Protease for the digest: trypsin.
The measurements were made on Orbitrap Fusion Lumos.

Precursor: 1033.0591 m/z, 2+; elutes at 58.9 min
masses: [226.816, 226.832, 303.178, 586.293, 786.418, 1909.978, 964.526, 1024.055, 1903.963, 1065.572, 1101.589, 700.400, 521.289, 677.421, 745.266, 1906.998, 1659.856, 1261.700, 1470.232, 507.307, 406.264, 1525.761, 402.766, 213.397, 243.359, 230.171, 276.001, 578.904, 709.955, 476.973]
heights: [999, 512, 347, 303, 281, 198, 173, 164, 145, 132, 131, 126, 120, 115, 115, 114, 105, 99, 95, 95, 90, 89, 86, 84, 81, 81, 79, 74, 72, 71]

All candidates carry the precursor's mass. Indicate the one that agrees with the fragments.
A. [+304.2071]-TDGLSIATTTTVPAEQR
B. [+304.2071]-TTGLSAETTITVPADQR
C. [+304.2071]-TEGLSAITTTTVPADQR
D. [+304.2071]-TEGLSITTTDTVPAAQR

The answer is B.

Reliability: near certain, 99%
Peaks accounted for: 303.178 (y2) | 586.293 (y5) | 786.418 (y7) | 1101.589 (y10) | 1659.856 (y16) | 406.264 (b1) | 507.307 (b2) | 677.421 (b4) | 964.526 (b7) | 1065.572 (b8) | 1261.700 (b10-H2O) | 1024.055 (precursor-H2O++)